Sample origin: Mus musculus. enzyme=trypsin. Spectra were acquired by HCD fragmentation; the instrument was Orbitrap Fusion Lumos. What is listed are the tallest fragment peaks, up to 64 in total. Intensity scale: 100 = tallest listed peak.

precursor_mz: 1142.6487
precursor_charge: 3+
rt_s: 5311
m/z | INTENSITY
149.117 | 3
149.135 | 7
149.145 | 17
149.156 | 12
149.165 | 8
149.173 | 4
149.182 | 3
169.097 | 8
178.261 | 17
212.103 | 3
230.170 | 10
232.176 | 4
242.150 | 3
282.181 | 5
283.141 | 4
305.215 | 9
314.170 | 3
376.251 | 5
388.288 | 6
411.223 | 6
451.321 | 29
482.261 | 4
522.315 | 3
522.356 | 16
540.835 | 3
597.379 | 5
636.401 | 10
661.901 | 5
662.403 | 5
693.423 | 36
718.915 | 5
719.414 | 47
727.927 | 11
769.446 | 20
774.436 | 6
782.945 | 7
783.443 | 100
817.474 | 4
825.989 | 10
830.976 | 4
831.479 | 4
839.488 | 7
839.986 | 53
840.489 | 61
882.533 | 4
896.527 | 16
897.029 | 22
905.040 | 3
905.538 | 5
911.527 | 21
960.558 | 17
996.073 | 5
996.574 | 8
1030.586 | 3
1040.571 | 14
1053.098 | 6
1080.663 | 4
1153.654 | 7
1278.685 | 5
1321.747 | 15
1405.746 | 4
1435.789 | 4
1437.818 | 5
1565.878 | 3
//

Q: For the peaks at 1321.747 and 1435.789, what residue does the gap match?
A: The residue mass of asparagine (N) is 114.043, which matches the gap of 114.042.

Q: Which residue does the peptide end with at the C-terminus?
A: Residue: lysine (K).

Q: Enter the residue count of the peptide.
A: 24 residues long.

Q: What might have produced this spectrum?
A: (tmtpro)-ANK(tmtpro)GTLEDQIIQANPALEAFGNAK(tmtpro) (confidence 99%)

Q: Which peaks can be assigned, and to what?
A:
y(1): 451.321
y(2): 522.356
y(3): 636.401
y(4): 693.423
y(5): 840.489
y(6): 911.527
y(7): 1040.571
y(8): 1153.654
y(10): 1321.747
y(11): 1435.789
b(1): 376.251
b(5): 1080.663
b(5)++: 540.835
b(6)++: 597.379
b(7)++: 661.901
b(8): 1437.818
b(8)++: 719.414
b(9): 1565.878
b(9)++: 783.443
b(10)++: 839.986
b(11)++: 896.527
b(12)++: 960.558
b(13)++: 996.073
b(14)++: 1053.098
b(9)-H2O++: 774.436
b(10)-H2O++: 830.976
b(10)-NH3++: 831.479
internal-PA: 169.097
internal-NP: 212.103
internal-QI: 242.150
internal-PAL: 282.181
internal-ANP: 283.141
internal-ALE: 314.170
internal-PALE: 411.223
internal-PALEA: 482.261
cleaved tag: 305.215
b(7)++ isotope: 662.403
b(11)++ isotope: 897.029
b(13)++ isotope: 996.574

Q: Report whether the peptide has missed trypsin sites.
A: missed=1; after K3.

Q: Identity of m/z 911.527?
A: m/z 911.527 is identified as y(6), representing the last 6 residues (AFGNAK), charge 1+.